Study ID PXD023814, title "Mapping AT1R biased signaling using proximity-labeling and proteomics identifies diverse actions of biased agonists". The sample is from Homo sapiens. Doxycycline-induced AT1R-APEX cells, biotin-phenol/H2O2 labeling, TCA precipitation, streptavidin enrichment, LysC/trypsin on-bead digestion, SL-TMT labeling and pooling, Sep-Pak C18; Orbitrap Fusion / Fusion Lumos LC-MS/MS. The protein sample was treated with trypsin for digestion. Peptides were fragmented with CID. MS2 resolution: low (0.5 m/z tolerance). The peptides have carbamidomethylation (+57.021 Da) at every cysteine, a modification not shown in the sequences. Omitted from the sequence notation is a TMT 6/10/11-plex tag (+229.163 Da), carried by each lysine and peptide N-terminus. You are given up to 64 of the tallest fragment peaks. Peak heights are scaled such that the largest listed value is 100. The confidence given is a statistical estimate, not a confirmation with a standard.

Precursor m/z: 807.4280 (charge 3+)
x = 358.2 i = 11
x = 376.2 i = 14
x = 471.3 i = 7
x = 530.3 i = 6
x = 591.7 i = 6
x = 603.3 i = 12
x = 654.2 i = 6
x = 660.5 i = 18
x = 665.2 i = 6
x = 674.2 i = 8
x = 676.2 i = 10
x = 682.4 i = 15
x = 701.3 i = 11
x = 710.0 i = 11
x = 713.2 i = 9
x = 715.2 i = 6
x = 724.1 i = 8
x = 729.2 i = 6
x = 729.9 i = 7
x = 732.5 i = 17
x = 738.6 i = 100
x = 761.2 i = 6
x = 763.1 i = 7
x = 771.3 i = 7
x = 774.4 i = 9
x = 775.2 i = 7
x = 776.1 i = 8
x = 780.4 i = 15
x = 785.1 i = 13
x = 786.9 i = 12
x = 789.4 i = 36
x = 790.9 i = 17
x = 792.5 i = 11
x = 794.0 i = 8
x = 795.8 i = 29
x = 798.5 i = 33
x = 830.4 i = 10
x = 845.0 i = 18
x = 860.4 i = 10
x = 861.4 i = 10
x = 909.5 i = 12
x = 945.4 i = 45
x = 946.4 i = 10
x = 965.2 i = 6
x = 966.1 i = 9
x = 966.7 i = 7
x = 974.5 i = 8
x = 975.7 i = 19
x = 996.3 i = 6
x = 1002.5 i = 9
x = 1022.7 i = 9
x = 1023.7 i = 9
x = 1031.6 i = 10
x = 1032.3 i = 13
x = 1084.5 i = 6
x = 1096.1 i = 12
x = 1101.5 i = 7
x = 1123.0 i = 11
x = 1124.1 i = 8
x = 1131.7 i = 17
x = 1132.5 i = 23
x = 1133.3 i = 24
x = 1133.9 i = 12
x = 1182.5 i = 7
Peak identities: none
Interpretation: not identified